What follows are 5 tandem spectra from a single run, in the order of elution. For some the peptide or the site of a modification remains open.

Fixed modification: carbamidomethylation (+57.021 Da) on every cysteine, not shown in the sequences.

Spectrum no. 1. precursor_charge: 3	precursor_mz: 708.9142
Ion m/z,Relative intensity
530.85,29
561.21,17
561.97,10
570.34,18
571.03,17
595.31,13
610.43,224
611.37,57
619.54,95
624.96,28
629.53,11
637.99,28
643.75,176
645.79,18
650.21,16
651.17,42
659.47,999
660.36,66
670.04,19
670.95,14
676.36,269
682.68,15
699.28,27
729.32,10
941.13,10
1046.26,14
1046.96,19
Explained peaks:
| m/z | ion |
|---|---|
| 530.85 | y9(2+) |
| 651.17 | b16(3+) |
| 676.36 | parent-H3PO4(3+) |
Likeliest peptide: KQES(+79.97)S(+79.97)DDDDDDDEAPKR (possible, 60%)
Observed mass: 2123.721 Da

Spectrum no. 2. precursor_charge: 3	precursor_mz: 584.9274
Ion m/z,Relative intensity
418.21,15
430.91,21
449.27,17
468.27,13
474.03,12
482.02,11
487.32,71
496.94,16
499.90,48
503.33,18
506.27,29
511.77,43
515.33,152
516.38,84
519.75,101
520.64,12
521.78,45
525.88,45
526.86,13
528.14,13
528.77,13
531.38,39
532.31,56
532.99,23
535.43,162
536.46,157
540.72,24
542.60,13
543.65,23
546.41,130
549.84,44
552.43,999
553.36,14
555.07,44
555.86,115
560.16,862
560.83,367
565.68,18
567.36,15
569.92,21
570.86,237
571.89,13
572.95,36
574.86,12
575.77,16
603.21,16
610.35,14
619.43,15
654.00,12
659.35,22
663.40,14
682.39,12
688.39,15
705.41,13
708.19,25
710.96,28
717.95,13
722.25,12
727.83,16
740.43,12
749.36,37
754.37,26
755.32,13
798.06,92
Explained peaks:
| m/z | ion |
|---|---|
| 430.91 | b9-H3PO4(2+) |
| 487.32 | b10-H3PO4(2+) |
| 515.33 | y5 |
| 552.43 | parent-H3PO4(3+) |
| 570.86 | b11-H3PO4(2+) |
| 710.96 | y12(2+) |
| 754.37 | y13(2+) |
| 798.06 | y14(2+) |
Likeliest peptide: SASSSSRKS(+79.97)LS(+79.97)PGVSR (likely, 65%); or SASSS(+79.97)SRKSLS(+79.97)PGVSR (unlikely, 10%); or SASS(+79.97)SSRKSLS(+79.97)PGVSR (unlikely, 10%); or SASSSS(+79.97)RKSLS(+79.97)PGVSR (unlikely, 10%)
Observed mass: 1751.760 Da

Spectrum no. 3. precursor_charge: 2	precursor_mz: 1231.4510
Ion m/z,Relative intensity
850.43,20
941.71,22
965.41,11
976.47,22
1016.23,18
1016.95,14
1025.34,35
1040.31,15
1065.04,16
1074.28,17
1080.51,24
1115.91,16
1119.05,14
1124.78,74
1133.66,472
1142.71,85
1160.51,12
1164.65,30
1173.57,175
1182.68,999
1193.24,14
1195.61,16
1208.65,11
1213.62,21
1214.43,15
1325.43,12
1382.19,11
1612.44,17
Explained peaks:
| m/z | ion |
|---|---|
| 941.71 | y15-H3PO4(2+) |
| 1025.34 | y16-H3PO4(2+) |
| 1040.31 | b9-H3PO4 |
| 1080.51 | y8 |
| 1182.68 | parent-H3PO4(2+) |
Likeliest peptide: SLDS(+79.97)DES(+79.97)EDEDDDYQQKRK (possible, 55%); or S(+79.97)LDSDES(+79.97)EDEDDDYQQKRK (unlikely, 20%); or S(+79.97)LDS(+79.97)DESEDEDDDYQQKRK (unlikely, 15%)
Observed mass: 2460.887 Da

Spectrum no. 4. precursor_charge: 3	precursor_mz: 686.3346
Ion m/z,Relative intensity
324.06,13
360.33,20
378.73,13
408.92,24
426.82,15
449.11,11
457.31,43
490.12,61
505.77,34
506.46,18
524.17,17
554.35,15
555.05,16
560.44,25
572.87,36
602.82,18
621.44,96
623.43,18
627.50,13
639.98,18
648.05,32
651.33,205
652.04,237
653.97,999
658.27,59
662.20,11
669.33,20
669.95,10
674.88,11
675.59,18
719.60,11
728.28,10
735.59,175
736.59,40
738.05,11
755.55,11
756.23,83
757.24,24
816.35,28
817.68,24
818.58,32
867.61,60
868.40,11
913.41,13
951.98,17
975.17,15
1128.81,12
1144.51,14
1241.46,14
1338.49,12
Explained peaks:
| m/z | ion |
|---|---|
| 408.92 | y7(2+) |
| 457.31 | y8(2+) |
| 490.12 | b4-H3PO4 |
| 505.77 | y9(2+) |
| 621.44 | b11(2+) |
| 651.33 | y12(2+) |
| 653.97 | parent-H3PO4(3+) |
| 658.27 | b6-H3PO4 |
| 669.33 | b13-H3PO4(2+) |
| 735.59 | y14(2+) |
| 756.23 | b6 |
| 757.24 | b6 M+1 |
| 816.35 | y7 |
| 818.58 | y16-H3PO4(2+) |
| 867.61 | y16(2+) |
Likeliest peptide: RS(+79.97)PS(+79.97)PAPPPPPPPPPPRR (confident, 99%)
Mods: phosphorylation on S2 and phosphorylation on S4; Observed mass: 2055.982 Da

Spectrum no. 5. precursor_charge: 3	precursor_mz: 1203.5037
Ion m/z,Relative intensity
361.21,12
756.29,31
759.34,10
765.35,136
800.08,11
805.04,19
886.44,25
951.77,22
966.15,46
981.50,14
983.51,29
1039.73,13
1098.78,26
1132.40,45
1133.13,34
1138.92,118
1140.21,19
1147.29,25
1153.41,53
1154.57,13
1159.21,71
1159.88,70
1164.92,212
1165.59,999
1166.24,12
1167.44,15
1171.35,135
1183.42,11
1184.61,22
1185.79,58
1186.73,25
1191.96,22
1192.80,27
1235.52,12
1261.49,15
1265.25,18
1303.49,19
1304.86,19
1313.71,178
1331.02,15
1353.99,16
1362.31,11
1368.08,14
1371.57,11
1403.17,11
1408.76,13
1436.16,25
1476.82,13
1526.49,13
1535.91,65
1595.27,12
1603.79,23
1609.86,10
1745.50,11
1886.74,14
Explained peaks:
| m/z | ion |
|---|---|
| 756.29 | y13-H3PO4(2+) |
| 765.35 | b15-H3PO4(2+) |
| 1313.71 | y11 or y23(2+) |
| 1535.91 | y27(2+) |
Likeliest peptide: QKS(+79.97)DAEEDGVTGSQDEEDS(+79.97)KPKAEEDEILNR (unlikely, 30%); or QKS(+79.97)DAEEDGVTGS(+79.97)QDEEDSKPKAEEDEILNR (unlikely, 20%); or QKSDAEEDGVTGS(+79.97)QDEEDS(+79.97)KPKAEEDEILNR (unlikely, 15%); or QKS(+79.97)DAEEDGVT(+79.97)GSQDEEDSKPKAEEDEILNR (unlikely, 10%)
Observed mass: 3607.489 Da

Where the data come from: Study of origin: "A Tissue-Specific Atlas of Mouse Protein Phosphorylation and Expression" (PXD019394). Source species: Mus musculus. Tissue protein extracts separated by SDS-PAGE (65 µg), gel slices digested in-gel with trypsin; phosphopeptides enriched by SCX fractionation and IMAC; LC-MS/MS on LTQ-Velos-Orbitrap. Sample details: run type: fraction series; material: testis; extract: phosphopeptides, SCX-IMAC enrichment; fraction: 12. The enzyme used for digestion was trypsin. Precursors were fragmented using CID. Fragments were measured at unit resolution, so match them within 0.5 m/z.